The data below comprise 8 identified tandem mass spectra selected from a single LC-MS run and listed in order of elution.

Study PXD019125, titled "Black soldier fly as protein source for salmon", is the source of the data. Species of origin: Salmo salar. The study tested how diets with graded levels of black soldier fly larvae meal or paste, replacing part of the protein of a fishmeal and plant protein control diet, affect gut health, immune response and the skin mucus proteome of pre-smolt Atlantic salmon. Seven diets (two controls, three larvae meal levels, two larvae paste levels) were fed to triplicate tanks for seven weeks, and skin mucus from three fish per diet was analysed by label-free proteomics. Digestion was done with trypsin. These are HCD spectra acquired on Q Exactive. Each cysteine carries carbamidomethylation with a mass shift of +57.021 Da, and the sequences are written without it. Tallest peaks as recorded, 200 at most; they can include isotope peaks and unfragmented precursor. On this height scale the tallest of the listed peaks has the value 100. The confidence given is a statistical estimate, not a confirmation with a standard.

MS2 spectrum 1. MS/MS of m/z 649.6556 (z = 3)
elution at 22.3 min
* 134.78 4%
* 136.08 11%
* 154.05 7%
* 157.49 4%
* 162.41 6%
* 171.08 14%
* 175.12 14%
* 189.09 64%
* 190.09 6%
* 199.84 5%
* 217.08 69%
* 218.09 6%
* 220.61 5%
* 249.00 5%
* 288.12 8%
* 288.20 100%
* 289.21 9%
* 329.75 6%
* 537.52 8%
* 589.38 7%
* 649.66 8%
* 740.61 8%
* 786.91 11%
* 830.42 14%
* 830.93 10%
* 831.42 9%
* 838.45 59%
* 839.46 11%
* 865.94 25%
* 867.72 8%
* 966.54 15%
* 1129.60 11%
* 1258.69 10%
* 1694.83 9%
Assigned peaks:
immonium Y 136.08
y1 175.12
a2 189.09
a2 isotope 190.09
b2 217.08
b2 isotope 218.09
b3 288.12
y2 288.20
y2 isotope 289.21
parent+++ 649.66
y14++ 786.91
y15++ 830.42
y15++ isotope 830.93
y15++ 2nd isotope 831.42
y7 838.45
y16++ 865.94
y8 966.54
y9 1129.60
Putative peptide: SEASGSGLEYKAQHVDLR, probability 90%

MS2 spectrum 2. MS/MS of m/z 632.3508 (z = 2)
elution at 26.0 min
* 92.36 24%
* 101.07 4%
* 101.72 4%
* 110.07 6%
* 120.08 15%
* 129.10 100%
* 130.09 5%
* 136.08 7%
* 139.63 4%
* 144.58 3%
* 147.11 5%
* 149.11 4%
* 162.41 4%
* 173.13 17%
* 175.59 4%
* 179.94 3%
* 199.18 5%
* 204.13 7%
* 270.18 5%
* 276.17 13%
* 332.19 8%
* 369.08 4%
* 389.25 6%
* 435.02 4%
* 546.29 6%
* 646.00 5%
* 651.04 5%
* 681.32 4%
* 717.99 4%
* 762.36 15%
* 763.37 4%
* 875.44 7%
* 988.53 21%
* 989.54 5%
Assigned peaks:
immonium Q 101.07
immonium F 120.08
y1-H2O 129.10
y1-NH3 130.09
y1 147.11
y2 204.13
b2 276.17
y3 332.19
b3 389.25
y5 546.29
y7 762.36
y8 875.44
y9 988.53
y9 isotope 989.54
Putative peptide: FKLISEDVQGK, probability 99%

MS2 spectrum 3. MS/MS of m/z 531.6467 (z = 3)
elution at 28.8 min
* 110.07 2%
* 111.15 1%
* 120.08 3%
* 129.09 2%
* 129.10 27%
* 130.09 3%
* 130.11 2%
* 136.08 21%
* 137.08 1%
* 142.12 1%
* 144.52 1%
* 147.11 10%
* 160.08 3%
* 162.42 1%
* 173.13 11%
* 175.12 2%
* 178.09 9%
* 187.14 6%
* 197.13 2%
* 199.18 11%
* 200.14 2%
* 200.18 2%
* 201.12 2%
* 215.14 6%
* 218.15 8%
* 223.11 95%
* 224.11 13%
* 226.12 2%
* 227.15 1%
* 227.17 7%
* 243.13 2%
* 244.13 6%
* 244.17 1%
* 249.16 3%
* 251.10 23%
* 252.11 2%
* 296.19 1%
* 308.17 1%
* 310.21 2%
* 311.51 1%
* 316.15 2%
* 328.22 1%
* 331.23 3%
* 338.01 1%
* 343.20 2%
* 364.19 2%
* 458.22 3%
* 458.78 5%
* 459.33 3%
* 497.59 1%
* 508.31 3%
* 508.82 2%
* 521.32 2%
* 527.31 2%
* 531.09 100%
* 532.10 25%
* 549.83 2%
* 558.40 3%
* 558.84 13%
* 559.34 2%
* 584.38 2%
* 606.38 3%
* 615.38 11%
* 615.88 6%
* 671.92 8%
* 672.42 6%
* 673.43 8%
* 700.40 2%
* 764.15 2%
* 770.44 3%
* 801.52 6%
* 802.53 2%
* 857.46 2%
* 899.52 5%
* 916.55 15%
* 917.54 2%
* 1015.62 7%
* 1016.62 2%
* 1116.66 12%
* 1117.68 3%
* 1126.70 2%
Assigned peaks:
y1-H2O 129.10
y1-NH3 130.09
y1-H2O isotope 130.11
immonium Y 136.08
immonium Y isotope 137.08
y1 147.11
internal LT-CO 187.14
internal LT-H2O 197.13
internal IL-CO 199.18
y2-H2O 200.14
internal IL-CO isotope 200.18
y2-NH3 201.12
internal LT 215.14
y2 218.15
a2 223.11
a2 isotope 224.11
internal IL 227.17
internal DK 244.13
b2 251.10
b2 isotope 252.11
internal ILT-H2O 310.21
internal TVD 316.15
internal ILT 328.22
y3 331.23
internal VDK 343.20
b3 364.19
internal VDKD 458.22
y8++ 458.78
y4 459.33
y9++ 508.31
y9++ isotope 508.82
y10-H2O++ 549.83
y5 558.40
y10++ 558.84
y10++ isotope 559.34
y11-H2O++ 606.38
y11++ 615.38
y11++ isotope 615.88
y12++ 671.92
y12++ isotope 672.42
y6 673.43
y7 801.52
y8-NH3 899.52
y8 916.55
y9 1015.62
y9 isotope 1016.62
y10 1116.66
y10 isotope 1117.68
Putative peptide: SYILTVDKDVKLAK, probability 99%

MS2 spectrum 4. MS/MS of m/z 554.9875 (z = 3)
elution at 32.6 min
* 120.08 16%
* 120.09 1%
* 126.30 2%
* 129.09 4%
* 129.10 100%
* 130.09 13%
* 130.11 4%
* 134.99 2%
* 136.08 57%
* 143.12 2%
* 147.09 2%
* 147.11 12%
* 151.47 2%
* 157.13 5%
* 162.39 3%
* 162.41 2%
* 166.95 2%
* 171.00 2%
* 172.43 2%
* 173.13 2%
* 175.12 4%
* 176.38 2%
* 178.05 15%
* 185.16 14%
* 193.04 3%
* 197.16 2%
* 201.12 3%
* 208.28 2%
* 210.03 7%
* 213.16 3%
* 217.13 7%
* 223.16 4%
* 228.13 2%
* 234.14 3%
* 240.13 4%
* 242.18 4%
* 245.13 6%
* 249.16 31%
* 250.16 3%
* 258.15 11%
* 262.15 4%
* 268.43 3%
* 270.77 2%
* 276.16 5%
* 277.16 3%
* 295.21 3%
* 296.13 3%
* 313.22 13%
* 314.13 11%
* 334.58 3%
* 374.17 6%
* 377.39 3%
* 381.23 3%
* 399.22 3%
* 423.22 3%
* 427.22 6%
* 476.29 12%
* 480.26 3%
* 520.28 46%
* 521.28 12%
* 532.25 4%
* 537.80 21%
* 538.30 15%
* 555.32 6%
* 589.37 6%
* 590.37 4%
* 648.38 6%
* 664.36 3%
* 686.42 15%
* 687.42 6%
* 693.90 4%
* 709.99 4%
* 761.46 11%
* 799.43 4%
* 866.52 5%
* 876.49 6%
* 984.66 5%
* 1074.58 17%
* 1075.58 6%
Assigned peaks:
immonium F 120.08
y1-H2O 129.10
y1-NH3 130.09
y1-H2O isotope 130.11
immonium Y 136.08
y1 147.11
internal PF-CO 217.13
internal LK 242.18
internal PF 245.13
a2 249.16
a2 isotope 250.16
y2-H2O 258.15
y2 276.16
b2 277.16
internal PTD-H2O 296.13
internal LKA 313.22
internal PTD 314.13
internal PFE 374.17
y6++ 381.23
y3 423.22
internal LPTD 427.22
b4 476.29
y4 520.28
y4 isotope 521.28
y9++ 537.80
y9++ isotope 538.30
internal PTDLK 555.32
b5 589.37
b5 isotope 590.37
y5 648.38
b6 686.42
b6 isotope 687.42
y12++ 693.90
y6 761.46
y7 876.49
y9 1074.58
Putative peptide: YLKALPTDLKPFEK, probability 99%

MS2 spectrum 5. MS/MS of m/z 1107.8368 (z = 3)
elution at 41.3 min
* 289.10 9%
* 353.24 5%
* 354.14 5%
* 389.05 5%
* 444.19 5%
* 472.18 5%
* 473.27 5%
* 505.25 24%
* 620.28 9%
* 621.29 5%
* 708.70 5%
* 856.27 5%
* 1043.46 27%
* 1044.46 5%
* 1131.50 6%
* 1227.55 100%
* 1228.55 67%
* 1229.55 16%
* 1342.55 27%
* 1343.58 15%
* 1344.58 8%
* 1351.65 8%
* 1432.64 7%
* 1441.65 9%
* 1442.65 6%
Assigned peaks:
b2 289.10
b4-NH3 472.18
y4 505.25
y5 620.28
y8 1043.46
y8 isotope 1044.46
b20-NH3++ 1131.50
y10 1227.55
y10 isotope 1228.55
y10 2nd isotope 1229.55
y11 1342.55
y12 1441.65
y12 isotope 1442.65
Putative peptide: QCSIIKSDVFTACQNQVDPSPYYDACVR, probability 90%

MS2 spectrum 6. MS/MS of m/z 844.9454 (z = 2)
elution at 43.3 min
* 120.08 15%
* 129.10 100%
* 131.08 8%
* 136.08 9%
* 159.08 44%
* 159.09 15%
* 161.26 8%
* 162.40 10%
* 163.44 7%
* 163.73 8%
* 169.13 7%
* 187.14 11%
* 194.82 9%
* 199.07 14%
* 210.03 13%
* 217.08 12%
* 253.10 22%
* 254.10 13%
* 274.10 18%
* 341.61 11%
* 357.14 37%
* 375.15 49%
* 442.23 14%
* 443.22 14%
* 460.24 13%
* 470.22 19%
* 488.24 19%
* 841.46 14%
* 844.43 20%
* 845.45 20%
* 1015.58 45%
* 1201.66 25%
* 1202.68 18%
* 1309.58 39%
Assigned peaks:
a2 131.08
b2 159.08
immonium W 159.09
internal DT-H2O 199.07
internal DT 217.08
b3 274.10
b4-H2O 357.14
b4 375.15
a5 460.24
b5-H2O 470.22
b5 488.24
y9 1015.58
y10 1201.66
Putative peptide: SADTLWGIQKDLKDV, probability 90%

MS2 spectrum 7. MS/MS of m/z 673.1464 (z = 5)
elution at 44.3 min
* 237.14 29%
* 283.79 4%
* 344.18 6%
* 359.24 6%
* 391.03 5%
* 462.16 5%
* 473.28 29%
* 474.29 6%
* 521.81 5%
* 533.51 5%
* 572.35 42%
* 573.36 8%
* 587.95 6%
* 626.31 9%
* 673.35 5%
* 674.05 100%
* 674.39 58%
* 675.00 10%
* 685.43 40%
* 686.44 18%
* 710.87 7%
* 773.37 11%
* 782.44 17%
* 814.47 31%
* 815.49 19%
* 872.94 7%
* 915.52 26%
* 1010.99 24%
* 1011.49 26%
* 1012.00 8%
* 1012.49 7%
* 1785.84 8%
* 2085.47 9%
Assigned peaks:
b2 237.14
internal ELT 344.18
y3 359.24
y4 473.28
y4 isotope 474.29
y5 572.35
y5 isotope 573.36
y6 685.43
y6 isotope 686.44
y7 814.47
y8 915.52
b18++ 1010.99
b18++ isotope 1011.49
Putative peptide: HVTLDKSWKGSDHEASLEPSELTELVNAIR, probability 90%

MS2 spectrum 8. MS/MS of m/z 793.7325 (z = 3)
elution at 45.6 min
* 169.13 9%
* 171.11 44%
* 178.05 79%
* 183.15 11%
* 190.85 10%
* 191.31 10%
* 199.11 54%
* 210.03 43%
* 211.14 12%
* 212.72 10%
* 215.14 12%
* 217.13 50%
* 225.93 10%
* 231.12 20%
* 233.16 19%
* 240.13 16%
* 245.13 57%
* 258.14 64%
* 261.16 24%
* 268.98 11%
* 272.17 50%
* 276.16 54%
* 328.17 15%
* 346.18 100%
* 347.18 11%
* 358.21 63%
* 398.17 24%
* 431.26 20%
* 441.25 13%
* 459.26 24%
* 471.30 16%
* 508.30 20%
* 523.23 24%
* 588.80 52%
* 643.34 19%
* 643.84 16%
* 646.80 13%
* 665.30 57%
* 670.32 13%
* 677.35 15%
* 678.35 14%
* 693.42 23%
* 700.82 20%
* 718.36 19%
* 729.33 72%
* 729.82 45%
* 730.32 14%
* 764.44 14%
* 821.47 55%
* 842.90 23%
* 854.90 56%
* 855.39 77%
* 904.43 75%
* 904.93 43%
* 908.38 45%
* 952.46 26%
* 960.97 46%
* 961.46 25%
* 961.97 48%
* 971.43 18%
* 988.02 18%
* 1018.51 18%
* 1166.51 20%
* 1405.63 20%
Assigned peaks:
a2 171.11
b2 199.11
y2-H2O 258.14
y2 276.16
b3-H2O 328.17
b3 346.18
b3 isotope 347.18
internal PFL 358.21
a4 431.26
b4-H2O 441.25
b4 459.26
internal PFLL 471.30
y10++ 588.80
y6 677.35
y15++ 854.90
y15++ isotope 855.39
y16++ 904.43
y16++ isotope 904.93
b17++ 952.46
y17++ 960.97
y12-NH3 1405.63
Putative peptide: TPFLLVGTQMDLRDDSNTVEK, probability 90%